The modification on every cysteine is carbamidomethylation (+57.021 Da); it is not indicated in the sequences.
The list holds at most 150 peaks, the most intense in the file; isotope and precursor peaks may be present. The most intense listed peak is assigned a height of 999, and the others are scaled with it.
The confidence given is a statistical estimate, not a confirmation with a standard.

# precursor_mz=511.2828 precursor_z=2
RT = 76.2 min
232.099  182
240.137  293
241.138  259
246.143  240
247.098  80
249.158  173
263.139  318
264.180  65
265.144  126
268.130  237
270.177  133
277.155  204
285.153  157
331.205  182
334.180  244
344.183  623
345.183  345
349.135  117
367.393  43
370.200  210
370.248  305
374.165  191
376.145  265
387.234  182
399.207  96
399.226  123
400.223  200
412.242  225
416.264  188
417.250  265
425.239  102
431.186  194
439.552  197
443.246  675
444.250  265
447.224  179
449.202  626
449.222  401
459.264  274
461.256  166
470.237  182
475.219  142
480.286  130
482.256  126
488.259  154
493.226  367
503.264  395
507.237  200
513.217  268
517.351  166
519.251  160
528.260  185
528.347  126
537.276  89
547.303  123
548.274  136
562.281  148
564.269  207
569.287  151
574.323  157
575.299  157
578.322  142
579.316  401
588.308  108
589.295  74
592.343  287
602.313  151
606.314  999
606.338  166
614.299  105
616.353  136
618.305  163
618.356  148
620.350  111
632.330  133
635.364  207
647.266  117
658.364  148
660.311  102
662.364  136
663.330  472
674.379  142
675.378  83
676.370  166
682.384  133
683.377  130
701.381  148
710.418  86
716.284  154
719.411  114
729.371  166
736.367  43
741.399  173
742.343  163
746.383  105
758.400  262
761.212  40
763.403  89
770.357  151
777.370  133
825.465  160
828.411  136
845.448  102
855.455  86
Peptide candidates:
1) TEIVYLGNL 95%
Modifications: none; Calculated monoisotopic mass: 1020.5492 Da; Mass error: +1.8 ppm; Intensity explained: 23%; Observed mass: 1020.551 Da
Assignments: y2+ = 246.143; internal-YLG = 334.180; b3+ = 344.183; y4-NH3+ = 399.226; b4-H2O+ = 425.239; b4+ = 443.246; b4+ 13C = 444.250; y5-NH3+ = 562.281; a5+ = 578.322; y5+ = 579.316; b5-H2O+ = 588.308; b5+ = 606.314; b6-H2O+ = 701.381; b6+ = 719.411; b7-H2O+ = 758.400

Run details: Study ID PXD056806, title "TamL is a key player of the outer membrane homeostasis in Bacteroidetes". The sample comes from Flavobacterium johnsoniae. The sample: medium: CYE medium. Enzymatic digestion was performed using trypsin. The mass spectrometer used for acquisition was timsTOF Pro.